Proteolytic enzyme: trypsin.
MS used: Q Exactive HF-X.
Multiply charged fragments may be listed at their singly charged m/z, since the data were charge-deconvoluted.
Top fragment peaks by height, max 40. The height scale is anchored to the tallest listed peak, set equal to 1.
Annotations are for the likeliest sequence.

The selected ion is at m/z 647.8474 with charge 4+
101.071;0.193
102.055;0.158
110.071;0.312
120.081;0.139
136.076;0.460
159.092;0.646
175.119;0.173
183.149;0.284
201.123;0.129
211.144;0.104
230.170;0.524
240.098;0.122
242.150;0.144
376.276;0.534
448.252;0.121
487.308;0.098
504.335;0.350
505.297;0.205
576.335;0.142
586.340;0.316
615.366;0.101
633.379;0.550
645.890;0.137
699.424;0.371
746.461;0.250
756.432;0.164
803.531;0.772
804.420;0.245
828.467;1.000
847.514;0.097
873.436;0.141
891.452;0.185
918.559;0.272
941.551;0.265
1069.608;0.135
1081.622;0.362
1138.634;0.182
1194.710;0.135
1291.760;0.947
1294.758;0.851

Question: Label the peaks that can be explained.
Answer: immonium Q = 101.071; immonium F = 120.081; immonium Y = 136.076; immonium W = 159.092; y1 = 175.119; internal PI-CO = 183.149; internal PI = 211.144; intact tag = 230.170; b2 = 505.297; b3 = 576.335; y11^2+ = 756.432; y5 = 803.531; b6 = 804.420; b7-H2O = 873.436; b7 = 891.452; y6 = 918.559; y7 = 1081.622; y8 = 1194.710; y9 = 1291.760

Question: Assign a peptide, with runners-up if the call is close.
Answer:
1) (tmt)-FQAGNGSWGYPIYN(deam)GTLK(tmt)R: almost certain, 99%

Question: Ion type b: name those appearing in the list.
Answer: b2, b3, b6 and b7.